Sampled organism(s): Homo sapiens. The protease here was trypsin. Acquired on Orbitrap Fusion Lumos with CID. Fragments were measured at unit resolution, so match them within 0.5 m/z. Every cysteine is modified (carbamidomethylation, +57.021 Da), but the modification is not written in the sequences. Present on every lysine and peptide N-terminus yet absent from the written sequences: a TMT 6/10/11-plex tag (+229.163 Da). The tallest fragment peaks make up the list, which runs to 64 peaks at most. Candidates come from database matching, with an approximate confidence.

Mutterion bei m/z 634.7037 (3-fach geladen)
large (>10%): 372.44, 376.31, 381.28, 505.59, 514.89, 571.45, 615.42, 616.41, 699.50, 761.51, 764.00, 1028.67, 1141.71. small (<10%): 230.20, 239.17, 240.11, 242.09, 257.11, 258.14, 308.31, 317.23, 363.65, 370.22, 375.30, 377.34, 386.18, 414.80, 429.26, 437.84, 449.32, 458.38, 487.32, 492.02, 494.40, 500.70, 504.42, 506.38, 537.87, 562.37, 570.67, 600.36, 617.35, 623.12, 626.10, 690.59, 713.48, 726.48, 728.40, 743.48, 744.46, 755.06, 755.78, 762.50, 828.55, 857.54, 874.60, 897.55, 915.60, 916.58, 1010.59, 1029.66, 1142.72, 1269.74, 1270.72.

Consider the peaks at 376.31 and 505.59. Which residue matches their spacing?
A difference of 129.28 is observed; it matches glutamate (E), residue mass 129.04.

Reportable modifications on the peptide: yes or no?
No, nothing to report.

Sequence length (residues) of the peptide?
Peptide length = 12 residues.

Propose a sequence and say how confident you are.
* ELQIDSLLQQEK, probability 99%

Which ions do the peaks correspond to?
505.59 [y2]; 571.45 [b8++]; 764.00 [b11++]; 376.31 [y1]; 514.89 [b7++]; 761.51 [y4]; 699.50 [b10++]; 1028.67 [b7]; 1141.71 [b8]; 616.41 [y3-NH3]; 615.42 [y3-H2O]; 372.44 [y4-H2O++]; 381.28 [y4++]; 915.60 [b6]; 897.55 [b6-H2O]; 437.84 [y5++]; 744.46 [y4-NH3]; 874.60 [y5]; 458.38 [b6++]; 1269.74 [b9]; 449.32 [b6-H2O++]; 317.23 [y3++]; 828.55 [b5]; 713.48 [b4]; 600.36 [b3]; 1142.72 [b8 13C]; 1029.66 [b7 13C]; 487.32 [y2-H2O]; 755.06 [b11-H2O++]; 762.50 [y4 13C]; 690.59 [b10-H2O++]; 494.40 [y6++]; 1010.59 [b7-H2O]; 743.48 [y4-H2O]; 857.54 [y5-NH3]; 377.34 [y1 13C]; 617.35 [y3-NH3 13C]; 916.58 [b6 13C]; 1270.72 [b9 13C]

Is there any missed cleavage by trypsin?
Missed sites: 0.

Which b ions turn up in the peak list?
b3, b4, b5, b6, b7, b8, b9, b10 and b11.

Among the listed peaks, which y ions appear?
y1, y2, y3, y4, y5 and y6.

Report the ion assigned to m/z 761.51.
The m/z 761.51 peak is y4, meaning the last 4 residues (QQEK), charge 1+.